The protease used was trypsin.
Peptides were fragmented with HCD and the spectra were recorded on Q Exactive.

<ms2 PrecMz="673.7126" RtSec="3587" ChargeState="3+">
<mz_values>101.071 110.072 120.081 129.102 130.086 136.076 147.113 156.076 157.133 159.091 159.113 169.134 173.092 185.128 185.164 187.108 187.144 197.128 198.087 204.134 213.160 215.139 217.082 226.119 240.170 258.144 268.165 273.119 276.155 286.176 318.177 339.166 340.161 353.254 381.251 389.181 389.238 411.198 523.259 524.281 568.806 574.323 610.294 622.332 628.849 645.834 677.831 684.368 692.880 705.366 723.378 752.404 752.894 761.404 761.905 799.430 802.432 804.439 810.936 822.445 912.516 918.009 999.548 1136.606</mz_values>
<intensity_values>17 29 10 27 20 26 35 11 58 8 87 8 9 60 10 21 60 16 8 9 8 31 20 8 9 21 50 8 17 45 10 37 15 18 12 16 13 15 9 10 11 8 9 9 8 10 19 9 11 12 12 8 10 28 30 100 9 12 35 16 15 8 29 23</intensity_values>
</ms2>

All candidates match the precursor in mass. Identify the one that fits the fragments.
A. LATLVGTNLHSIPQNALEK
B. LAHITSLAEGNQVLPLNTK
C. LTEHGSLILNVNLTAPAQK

Best fit: A
Matching the b and y ions to the spectrum gives 14 for A, 3 for B and 2 for C.

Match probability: 0.99
What each peak is: 147.113 -> y1+, 276.155 -> y2+, 389.238 -> y3+, 574.323 -> y5+, 799.430 -> y7+, 912.516 -> y8+, 999.548 -> y9+, 1136.606 -> y10+, 568.806 -> y10++, 761.404 -> y14++, 810.936 -> y15++, 918.009 -> y17++, 185.128 -> b2+, 286.176 -> b3+, 129.102 -> y1-H2O+, 130.086 -> y1-NH3+, 258.144 -> y2-H2O+, 684.368 -> y6-H2O+, 752.404 -> y14-H2O++, 752.894 -> y14-NH3++, 802.432 -> y15-NH3++, 268.165 -> b3-H2O+, 381.251 -> b4-H2O+, 157.133 -> a2+, 173.092 -> internal-AT, 185.164 -> internal-LV-CO, 187.144 -> internal-TL-CO, 197.128 -> internal-TL-H2O, 213.160 -> internal-LV, 215.139 -> internal-TL, 226.119 -> internal-PQ, 273.119 -> internal-GTN, 340.161 -> internal-PQN, 411.198 -> internal-PQNA, 524.281 -> internal-PQNAL, 101.071 -> immonium Q, 110.072 -> immonium H, 761.905 -> y14++ isotope